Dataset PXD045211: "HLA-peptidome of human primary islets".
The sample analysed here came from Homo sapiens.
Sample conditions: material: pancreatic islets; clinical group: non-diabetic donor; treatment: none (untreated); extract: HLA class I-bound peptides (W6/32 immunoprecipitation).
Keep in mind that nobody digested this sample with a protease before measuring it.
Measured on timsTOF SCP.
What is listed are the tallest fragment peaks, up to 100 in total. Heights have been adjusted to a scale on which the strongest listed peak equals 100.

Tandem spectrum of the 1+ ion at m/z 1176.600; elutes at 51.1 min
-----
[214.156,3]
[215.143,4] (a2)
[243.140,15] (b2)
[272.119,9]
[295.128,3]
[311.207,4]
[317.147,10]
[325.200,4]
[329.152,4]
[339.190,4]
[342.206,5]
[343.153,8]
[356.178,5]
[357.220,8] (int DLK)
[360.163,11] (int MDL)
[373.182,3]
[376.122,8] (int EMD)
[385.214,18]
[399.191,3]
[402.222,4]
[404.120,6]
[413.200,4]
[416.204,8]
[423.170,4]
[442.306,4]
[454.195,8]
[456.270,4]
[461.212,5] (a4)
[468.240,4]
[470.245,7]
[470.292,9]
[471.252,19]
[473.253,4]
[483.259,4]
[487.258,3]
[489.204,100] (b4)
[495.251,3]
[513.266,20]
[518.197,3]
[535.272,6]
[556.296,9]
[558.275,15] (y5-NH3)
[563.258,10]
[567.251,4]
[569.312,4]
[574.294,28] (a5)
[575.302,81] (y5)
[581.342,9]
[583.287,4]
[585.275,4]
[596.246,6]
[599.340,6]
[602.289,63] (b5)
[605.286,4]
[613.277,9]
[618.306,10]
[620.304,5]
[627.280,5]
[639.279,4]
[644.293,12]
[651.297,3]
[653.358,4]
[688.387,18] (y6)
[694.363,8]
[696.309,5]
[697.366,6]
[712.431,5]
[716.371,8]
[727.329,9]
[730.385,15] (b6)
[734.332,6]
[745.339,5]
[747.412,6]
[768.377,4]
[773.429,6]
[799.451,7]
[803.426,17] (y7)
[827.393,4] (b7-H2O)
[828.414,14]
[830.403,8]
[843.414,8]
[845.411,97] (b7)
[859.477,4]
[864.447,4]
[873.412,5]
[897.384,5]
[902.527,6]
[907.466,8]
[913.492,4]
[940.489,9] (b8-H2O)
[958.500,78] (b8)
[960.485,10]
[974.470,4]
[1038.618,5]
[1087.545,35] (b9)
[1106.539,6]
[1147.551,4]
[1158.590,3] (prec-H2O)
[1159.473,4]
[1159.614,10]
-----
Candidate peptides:
1. LEMDLKDLEA, probability 99%
Chemical formula: C50H85N11O19S
Monoisotopic mass: 1175.5744 Da
Intensity explained: 55%
Cleavages seen: 8 of 9
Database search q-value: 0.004
Protein match: Myosin-9 (MYH9, P35579)
Residues: 1615-1624
Taxon: Homo sapiens